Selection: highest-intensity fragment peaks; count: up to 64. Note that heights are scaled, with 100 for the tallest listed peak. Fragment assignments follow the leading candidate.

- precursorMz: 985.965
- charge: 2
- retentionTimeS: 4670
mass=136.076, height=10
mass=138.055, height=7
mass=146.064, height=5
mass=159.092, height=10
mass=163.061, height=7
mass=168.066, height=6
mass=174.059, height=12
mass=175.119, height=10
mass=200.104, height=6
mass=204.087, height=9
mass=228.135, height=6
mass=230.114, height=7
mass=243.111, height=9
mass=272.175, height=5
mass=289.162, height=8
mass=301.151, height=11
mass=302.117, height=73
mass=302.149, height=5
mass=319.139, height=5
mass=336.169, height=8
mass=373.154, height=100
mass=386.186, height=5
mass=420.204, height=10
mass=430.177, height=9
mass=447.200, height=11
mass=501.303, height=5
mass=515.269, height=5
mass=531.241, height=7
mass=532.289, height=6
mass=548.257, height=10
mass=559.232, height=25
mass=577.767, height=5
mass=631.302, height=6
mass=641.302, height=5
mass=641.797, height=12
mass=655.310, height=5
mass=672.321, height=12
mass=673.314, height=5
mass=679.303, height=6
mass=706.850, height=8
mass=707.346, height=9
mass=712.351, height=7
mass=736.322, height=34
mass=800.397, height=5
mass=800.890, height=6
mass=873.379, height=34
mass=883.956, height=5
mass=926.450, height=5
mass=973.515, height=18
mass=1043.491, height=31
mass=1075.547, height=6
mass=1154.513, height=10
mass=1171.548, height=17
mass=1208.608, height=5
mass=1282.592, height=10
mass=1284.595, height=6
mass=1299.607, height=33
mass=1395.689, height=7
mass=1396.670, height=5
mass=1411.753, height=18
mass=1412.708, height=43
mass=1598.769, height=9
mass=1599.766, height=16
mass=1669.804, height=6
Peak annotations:
373.154  b_3
302.117  b_2
1412.708  y_13
736.322  y_7
873.379  y_8
1299.607  y_12
1043.491  y_10
559.232  b_4
1171.548  y_11
1599.766  y_14 iso1
174.059  b_1
672.321  b_5
641.797  y_12-NH3 2+
175.119  y_1
159.092  imm(W)
1154.513  y_11-NH3
420.204  y_4
548.257  y_5
1282.592  y_12-NH3
707.346  y_13 2+ iso1
1598.769  y_14
706.850  y_13 2+
289.162  y_3
531.241  y_5-NH3
200.104  QA internal
679.303  y_6
1669.804  y_15
386.186  QAW internal
146.064  a_1
577.767  y_11-NH3 2+
Sequence: [+42.0106]-MQAWIQQGLHGMQMGGR
Estimated confidence: secure
PTMs: acetylation on the N-terminus
Explained intensity: 70%
Cleavages seen: 14 of 16
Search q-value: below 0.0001
Measured neutral mass: 1969.915 Da

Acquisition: The proteins were cleaved with trypsin. These are HCD spectra.